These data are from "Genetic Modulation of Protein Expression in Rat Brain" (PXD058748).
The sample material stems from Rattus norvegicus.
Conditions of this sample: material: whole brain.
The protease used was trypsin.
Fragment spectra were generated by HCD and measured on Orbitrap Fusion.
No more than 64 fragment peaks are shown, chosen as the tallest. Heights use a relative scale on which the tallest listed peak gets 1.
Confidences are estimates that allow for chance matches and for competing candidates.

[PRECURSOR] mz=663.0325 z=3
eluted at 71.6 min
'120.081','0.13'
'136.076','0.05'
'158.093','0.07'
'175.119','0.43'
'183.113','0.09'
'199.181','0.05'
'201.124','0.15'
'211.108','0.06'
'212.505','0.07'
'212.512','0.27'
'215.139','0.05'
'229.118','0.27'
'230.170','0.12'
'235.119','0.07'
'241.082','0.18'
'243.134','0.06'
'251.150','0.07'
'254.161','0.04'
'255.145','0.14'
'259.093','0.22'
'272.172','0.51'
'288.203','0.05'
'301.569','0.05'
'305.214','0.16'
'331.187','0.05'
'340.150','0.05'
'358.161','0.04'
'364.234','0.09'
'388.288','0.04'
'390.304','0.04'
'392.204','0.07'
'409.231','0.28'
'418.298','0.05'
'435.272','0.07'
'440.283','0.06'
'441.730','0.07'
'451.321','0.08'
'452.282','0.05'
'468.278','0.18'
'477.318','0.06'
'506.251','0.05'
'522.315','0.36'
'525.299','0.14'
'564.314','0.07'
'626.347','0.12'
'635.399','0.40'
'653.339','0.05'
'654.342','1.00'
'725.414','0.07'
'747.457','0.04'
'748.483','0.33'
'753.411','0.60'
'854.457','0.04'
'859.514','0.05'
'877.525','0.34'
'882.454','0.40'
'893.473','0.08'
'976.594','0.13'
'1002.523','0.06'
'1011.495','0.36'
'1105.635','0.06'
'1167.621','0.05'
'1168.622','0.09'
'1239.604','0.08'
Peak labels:
y1 +R: 175.12
y2 +P: 272.17
y3 +H: 409.23
y4 +L: 522.32
y5 +L: 635.40
y6 +I: 748.48
y7 +E: 877.53
y8 +V: 976.59
y9 +E: 1105.64
b1 +[TMTpro]-Y: 468.28
b2 +G: 525.30
b3 +E: 654.34
b4 +V: 753.41
b5 +E: 882.45
b6 +E: 1011.50
b8 +VE: 1239.60
y1-NH3: 158.09
y2-H2O: 254.16
y2-NH3: 255.15
y3-NH3: 392.20
y7-H2O: 859.51
a1: 440.28
a3: 626.35
a4: 725.41
a5: 854.46
internal EV-CO: 201.12
internal EV-H2O: 211.11
internal EI-CO: 215.14
internal EV: 229.12
internal HP: 235.12
internal EE-H2O: 241.08
internal EI: 243.13
internal LH: 251.15
internal EE: 259.09
internal EVE-H2O: 340.15
internal EVE: 358.16
internal LLH: 364.23
internal ILLH: 477.32
Imm-Y: 136.08
whole tag: 305.21
Call: [TMTpro]-YGEVEEVEILLHPR - confident, 99%
Matched intensity: 81% | Cleavages seen: 13 of 13 | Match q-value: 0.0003 | Measured neutral mass: 1986.076 Da | Order not shown by the fragments: none